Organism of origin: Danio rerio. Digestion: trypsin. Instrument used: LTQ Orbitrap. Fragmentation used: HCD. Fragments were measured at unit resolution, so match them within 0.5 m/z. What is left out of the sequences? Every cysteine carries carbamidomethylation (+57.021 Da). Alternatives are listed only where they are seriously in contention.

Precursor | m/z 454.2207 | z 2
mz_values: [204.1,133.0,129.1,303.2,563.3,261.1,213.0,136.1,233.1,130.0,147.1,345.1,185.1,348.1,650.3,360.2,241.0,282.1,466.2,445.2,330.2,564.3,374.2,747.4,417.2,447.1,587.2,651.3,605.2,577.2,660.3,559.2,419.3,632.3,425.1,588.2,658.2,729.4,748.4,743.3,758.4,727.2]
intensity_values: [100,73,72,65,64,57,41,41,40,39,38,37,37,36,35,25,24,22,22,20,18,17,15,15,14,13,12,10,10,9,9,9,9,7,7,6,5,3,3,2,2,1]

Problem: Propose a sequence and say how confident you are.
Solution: CPSPYVGK [confident]

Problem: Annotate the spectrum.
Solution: 129.1 = y1-H2O; 133.0 = a1; 136.1 = imm. Y; 147.1 = y1; 204.1 = y2; 241.0 = b2-NH3; 282.1 = y5²⁺; 303.2 = y3; 345.1 = b3; 374.2 = y7²⁺; 425.1 = b4-NH3; 445.2 = precursor-H2O²⁺; 466.2 = y4; 563.3 = y5; 564.3 = y5 M+1; 577.2 = a5; 587.2 = b5-H2O; 588.2 = b5-H2O M+1; 605.2 = b5; 632.3 = y6-H2O; 650.3 = y6; 651.3 = y6 M+1; 729.4 = y7-H2O; 743.3 = b7-H2O; 747.4 = y7; 748.4 = y7 M+1

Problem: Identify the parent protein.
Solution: Milk fat globule EGF and factor V/VIII domain-containing b (mfge8b, A0A2R8QFX4), residues 140 to 147; the same sequence is also encoded elsewhere (other genes: 1).

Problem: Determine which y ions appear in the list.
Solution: y1, y2, y3, y4, y5, y6 and y7.